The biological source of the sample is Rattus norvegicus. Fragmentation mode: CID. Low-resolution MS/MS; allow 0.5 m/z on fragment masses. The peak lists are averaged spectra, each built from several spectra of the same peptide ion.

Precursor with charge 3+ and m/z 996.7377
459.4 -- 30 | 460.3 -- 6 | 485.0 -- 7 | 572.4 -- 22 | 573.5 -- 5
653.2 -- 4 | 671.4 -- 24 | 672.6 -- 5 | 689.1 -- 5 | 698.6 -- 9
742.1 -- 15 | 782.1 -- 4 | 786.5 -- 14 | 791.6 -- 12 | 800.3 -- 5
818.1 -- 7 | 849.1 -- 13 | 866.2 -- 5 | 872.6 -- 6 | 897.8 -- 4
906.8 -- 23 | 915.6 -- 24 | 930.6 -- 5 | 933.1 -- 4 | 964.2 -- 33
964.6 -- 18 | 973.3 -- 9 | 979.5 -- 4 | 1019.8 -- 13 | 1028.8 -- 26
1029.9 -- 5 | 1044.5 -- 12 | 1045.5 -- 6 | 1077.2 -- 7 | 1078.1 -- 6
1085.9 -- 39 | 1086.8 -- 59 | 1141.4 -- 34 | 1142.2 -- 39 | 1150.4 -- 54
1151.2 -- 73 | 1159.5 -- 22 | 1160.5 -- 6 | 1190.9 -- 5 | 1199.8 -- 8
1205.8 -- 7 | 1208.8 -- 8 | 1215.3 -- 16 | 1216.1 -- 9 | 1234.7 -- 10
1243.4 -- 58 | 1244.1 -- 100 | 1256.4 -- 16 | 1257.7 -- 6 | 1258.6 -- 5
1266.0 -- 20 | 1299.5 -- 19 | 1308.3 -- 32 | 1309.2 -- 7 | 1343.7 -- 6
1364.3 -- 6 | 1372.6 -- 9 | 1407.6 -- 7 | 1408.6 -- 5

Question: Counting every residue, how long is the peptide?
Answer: 26 amino acid residues.

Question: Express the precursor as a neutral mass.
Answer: 2987.191 Da, found by subtracting 1.00728 from the m/z and multiplying the difference by 3.

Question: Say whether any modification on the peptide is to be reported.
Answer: No, nothing to report.

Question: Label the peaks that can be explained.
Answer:
- y4, 459.4
- y5 +L, 572.4
- y6 +V, 671.4
- y7 +D, 786.5
- y9 +EE, 1044.5
- y12^2 +HVD, 698.6
- y13^2 +S, 742.1
- y14^2 +V, 791.6
- y15^2 +D, 849.1
- y17^2 +DD, 964.2
- y19^2 +DE, 1085.9
- y21^2 +EE, 1215.3
- y22^2 +G, 1243.4
- y23^2 +E, 1308.3
- y23^3, 872.6
- y24^2 +E, 1372.6
- b6, 689.1
- b17^2, 973.3
- b24^2, 1343.7
- y22-H2O^2, 1234.7
- b7-H2O, 800.3
- y8 or b16^2, 915.6
- y20^2 or b20-H2O^2, 1150.4
- y10 or b20^2, 1159.5
- y4 iso1, 460.3
- y5 iso1, 573.5
- y6 iso1, 672.6
- y9 iso1, 1045.5

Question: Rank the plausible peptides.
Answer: EDEEGEEDEDDDVSHVDEEDVLGVQR, 0.99

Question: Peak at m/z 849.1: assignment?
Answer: The ion observed at m/z 849.1 is y15^2. It represents the last 15 residues (DVSHVDEEDVLGVQR), charge 2+.

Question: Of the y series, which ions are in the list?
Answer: y4, y5, y6, y7, y9, y12, y13, y14, y15, y17, y19, y21, y22, y23 and y24.

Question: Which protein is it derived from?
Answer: Peroxisomal membrane protein PEX14 (Pex14, Q642G4), residues 321 to 346.